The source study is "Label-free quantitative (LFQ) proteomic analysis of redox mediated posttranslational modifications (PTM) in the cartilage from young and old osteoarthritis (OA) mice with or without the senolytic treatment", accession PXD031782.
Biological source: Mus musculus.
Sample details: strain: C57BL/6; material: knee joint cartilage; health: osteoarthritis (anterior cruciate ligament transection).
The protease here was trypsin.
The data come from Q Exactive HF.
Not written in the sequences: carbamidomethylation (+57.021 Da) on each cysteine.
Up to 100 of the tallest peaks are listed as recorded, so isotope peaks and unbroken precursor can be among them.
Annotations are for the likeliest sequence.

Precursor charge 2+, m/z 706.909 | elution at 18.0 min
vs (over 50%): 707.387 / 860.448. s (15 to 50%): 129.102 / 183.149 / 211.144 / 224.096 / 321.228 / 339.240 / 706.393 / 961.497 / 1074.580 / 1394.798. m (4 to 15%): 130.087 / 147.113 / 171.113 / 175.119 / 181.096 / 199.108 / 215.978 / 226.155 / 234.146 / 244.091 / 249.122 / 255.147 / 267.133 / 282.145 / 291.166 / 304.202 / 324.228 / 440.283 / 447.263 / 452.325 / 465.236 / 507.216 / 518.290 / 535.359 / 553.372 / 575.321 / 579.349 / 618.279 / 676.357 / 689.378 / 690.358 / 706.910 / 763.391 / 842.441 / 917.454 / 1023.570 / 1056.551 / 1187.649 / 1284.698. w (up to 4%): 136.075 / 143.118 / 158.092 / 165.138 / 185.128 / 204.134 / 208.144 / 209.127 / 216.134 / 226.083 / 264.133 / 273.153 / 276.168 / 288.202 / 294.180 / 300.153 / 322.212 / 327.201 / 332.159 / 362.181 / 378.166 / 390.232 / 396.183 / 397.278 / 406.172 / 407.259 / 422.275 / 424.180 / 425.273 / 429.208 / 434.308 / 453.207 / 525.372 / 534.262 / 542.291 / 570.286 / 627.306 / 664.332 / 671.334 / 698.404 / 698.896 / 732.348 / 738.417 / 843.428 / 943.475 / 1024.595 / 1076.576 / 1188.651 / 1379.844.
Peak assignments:
- 147.113: y(1) +K
- 234.146: y(2) +S
- 291.166: y(3) +G
- 390.232: y(4) +V
- 447.263: y(5) +G
- 518.290: y(6) +A
- 575.321: y(7) +G
- 676.357: y(8) +T
- 763.391: y(9) +S
- 860.448: y(10) +P
- 961.497: y(11) +T
- 1074.580: y(12) +L
- 1187.649: y(13) +I
- 1284.698: y(14) +P
- 226.155: b(2) +KP
- 339.240: b(3) +I
- 452.325: b(4) +L
- 553.372: b(5) +T
- 1023.570: b(11)
- 129.102: y(1)-H2O
- 130.087: y(1)-NH3
- 216.134: y(2)-H2O
- 273.153: y(3)-H2O
- 842.441: y(10)-H2O
- 843.428: y(10)-NH3
- 943.475: y(11)-H2O
- 1056.551: y(12)-H2O
- 208.144: b(2)-H2O
- 209.127: b(2)-NH3
- 321.228: b(3)-H2O
- 322.212: b(3)-NH3
- 434.308: b(4)-H2O
- 535.359: b(5)-H2O
- 525.372: a(5)
- 698.404: prec-NH3(2+)
- 706.910: prec(2+)
- 171.113: int. TP-CO
- 181.096: int. TP-H2O
- 183.149: int. PI-CO
- 199.108: int. TP
- 211.144: int. PI
- 324.228: int. PIL
- 425.273: int. PILT
- 1188.651: y(13) M+1
Best candidate: KPILTPSTGAGVGSK (firm)
Mods: none
Elemental formula: C62H109N17O20
Monoisotopic mass: 1411.8035 Da
Matched intensity: 58%
Bond coverage: 14 of 14
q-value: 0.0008